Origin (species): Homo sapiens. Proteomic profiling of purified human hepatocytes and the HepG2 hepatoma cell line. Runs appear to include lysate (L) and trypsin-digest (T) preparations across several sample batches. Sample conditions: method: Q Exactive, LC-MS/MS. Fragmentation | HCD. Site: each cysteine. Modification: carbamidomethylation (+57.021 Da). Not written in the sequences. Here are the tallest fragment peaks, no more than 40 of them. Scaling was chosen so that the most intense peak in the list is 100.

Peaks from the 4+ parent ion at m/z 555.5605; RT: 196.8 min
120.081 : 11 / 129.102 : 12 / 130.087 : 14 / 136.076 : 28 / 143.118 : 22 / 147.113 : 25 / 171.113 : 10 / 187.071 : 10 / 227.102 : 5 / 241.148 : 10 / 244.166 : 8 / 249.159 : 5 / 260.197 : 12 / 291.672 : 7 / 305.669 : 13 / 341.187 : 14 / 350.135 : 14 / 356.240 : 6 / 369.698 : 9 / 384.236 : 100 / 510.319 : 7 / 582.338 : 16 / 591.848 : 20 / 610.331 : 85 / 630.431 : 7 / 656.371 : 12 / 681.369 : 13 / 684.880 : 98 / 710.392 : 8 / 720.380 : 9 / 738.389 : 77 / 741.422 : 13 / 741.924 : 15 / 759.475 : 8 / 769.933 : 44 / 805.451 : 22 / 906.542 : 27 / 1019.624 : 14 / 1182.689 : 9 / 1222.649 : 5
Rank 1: RLGGPEAGLGEYLFERLTLK
Estimated confidence: 99%
Alternative assignments: -
Elemental formula: C101H163N27O29
Calculated monoisotopic mass: 2218.2110 Da
Cleavages seen: 14 of 19
Source protein: Ferritin light chain (FTL, P02792)
Measured neutral mass: 2218.213 Da
Stretches of unproven order: R1-G4, R16-T18
Assigned peaks:
384.236,b4
684.880,y11^2
610.331,b6
738.389,b8
769.933,y13^2
136.076,imm. Y
906.542,y7
147.113,y1
143.118,LG-CO internal
805.451,y14^2
591.848,y9^2
582.338,a6
741.924,y12^2+i
130.087,y1-NH3
1019.624,y8
341.187,b7^2
350.135,GEY internal
741.422,y12^2
305.669,b6^2
681.369,b7
656.371,y10^2
129.102,y1-H2O
260.197,y2
120.081,imm. F
171.113,LG internal
187.071,GE internal
241.148,b5^2
369.698,b8^2
1182.689,y9
720.380,b8-H2O
710.392,a8
759.475,y6
510.319,y8^2
630.431,y5
356.240,a4
227.102,PE internal